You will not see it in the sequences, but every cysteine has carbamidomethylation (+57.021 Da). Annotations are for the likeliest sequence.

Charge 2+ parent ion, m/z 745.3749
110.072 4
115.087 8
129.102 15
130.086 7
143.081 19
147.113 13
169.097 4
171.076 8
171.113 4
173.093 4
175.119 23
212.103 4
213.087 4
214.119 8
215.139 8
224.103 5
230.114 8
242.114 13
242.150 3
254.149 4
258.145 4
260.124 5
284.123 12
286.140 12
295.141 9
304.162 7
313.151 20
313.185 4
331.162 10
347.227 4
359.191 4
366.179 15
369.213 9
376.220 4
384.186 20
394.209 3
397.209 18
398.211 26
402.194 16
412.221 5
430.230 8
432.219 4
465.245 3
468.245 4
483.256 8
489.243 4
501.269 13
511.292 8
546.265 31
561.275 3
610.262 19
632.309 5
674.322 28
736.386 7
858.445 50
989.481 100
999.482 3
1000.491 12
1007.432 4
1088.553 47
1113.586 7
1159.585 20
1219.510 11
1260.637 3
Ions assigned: 175.12 (y1 +R) | 304.16 (y2 +E) | 432.22 (y4 +GA) | 489.24 (y5 +G) | 546.27 (y6 +G) | 674.32 (y7 +Q) | 858.45 (y9 +IA) | 989.48 (y10 +M) | 1088.55 (y11 +V) | 1159.59 (y12 +A) | 1260.64 (y13 +T) | 143.08 (b2 +AA) | 230.11 (b3 +S) | 331.16 (b4 +T) | 501.27 (b6 +AV) | 632.31 (b7 +M) | 212.10 (b3-H2O) | 313.15 (b4-H2O) | 384.19 (b5-H2O) | 483.26 (b6-H2O) | 115.09 (a2) | 171.11 (AV internal) | 173.09 (TA internal) | 242.11 (AST-H2O internal) | 260.12 (AST internal) | 313.19 (IAQ internal) | 359.19 (STAV internal)
Putative peptide: AASTAVMIAQGGGAER
ID confidence: almost certain
Runners-up: none
Precursor mass error: -0.2 ppm; Matched intensity: 60%; Bonds covered: 12 of 15; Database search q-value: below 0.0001; Organism: Myxococcus xanthus; Precursor neutral mass: 1488.735 Da; Order not shown by the fragments: I8-A9, G13-A14

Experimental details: Sample from Myxococcus xanthus DK 1622. The digest was prepared with trypsin. The instrument was Q Exactive.